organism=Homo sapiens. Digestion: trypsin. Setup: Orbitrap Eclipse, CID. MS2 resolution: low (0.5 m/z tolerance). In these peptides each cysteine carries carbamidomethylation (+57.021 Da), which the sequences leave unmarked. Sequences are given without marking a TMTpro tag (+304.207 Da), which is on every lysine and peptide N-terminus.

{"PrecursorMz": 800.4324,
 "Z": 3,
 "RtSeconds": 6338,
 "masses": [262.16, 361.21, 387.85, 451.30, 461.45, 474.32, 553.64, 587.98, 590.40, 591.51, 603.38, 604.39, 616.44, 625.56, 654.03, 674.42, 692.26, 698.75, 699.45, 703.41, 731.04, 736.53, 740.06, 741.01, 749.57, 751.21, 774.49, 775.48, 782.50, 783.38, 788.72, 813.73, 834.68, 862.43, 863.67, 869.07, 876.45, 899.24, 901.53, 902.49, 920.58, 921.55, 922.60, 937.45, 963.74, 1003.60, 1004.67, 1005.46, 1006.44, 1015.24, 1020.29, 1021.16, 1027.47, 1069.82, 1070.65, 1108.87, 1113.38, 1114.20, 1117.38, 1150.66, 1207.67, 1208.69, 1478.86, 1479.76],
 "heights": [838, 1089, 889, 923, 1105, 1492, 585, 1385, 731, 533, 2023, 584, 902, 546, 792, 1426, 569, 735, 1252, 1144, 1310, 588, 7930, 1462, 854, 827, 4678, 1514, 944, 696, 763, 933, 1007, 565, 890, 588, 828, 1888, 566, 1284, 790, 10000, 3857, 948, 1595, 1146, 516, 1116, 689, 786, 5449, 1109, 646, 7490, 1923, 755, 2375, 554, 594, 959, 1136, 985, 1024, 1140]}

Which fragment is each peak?
262.16 y2 | 361.21 y3 | 474.32 y4 | 603.38 y5 | 674.42 y6 | 902.49 y8 | 1003.60 y9 | 1150.66 y10 | 1207.67 y11 | 1478.86 y14 | 740.06 y14^2 | 813.73 y15^2 | 590.40 b3 | 703.41 b4 | 774.49 b5 | 387.85 b5^2 | 921.55 b6 | 461.45 b6^2 | 625.56 b10^2 | 698.75 b11^2 | 749.57 b12^2 | 863.67 b14^2 | 899.24 b15^2 | 963.74 b16^2 | 1020.29 b17^2 | 1069.82 b18^2 | 1113.38 b19^2 | 731.04 y14-H2O^2 | 616.44 b10-H2O^2 | 1479.76 b12-H2O | 775.48 b5 isotope | 922.60 b6 isotope | 1004.67 y9 isotope | 1208.69 y11 isotope

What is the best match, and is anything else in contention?
ADVLAFPSSGFTDLAEIVSR
How sure: very high
Alternative assignments: none in contention

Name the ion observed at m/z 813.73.
m/z 813.73 is assigned as y15^2, that is, the last 15 residues (FPSSGFTDLAEIVSR), charge 2+.

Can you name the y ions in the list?
y2, y3, y4, y5, y6, y8, y9, y10, y11, y14 and y15.

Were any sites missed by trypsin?
No site was missed.